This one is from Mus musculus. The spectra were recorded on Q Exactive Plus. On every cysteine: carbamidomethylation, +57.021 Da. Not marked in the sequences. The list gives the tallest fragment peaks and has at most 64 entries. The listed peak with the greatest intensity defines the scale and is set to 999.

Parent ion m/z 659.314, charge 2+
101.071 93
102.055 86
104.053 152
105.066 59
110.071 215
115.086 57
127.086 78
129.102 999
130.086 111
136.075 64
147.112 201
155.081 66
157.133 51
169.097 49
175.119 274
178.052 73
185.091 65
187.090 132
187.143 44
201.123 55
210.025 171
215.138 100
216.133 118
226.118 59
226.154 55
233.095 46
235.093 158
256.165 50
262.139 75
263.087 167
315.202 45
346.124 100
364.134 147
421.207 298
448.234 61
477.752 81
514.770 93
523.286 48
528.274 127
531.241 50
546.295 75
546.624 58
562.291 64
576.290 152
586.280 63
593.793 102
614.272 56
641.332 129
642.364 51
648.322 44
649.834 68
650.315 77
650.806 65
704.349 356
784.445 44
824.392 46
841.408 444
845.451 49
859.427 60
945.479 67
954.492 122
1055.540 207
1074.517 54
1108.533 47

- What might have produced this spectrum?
  MMTLHQQCIR
Reliability: near certain

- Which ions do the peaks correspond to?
  101.071 [imm Q], 104.053 [imm M], 110.071 [imm H], 175.119 [y1], 187.143 [internal TL-CO], 215.138 [internal TL], 233.095 [internal MT], 235.093 [a2], 263.087 [b2], 346.124 [b3-H2O], 364.134 [b3], 421.207 [y6²⁺], 448.234 [y3], 477.752 [y7²⁺], 528.274 [y8²⁺], 576.290 [y4], 586.280 [a5], 593.793 [y9²⁺], 614.272 [b5], 650.806 [prec-NH3²⁺], 704.349 [y5], 841.408 [y6], 954.492 [y7], 1055.540 [y8]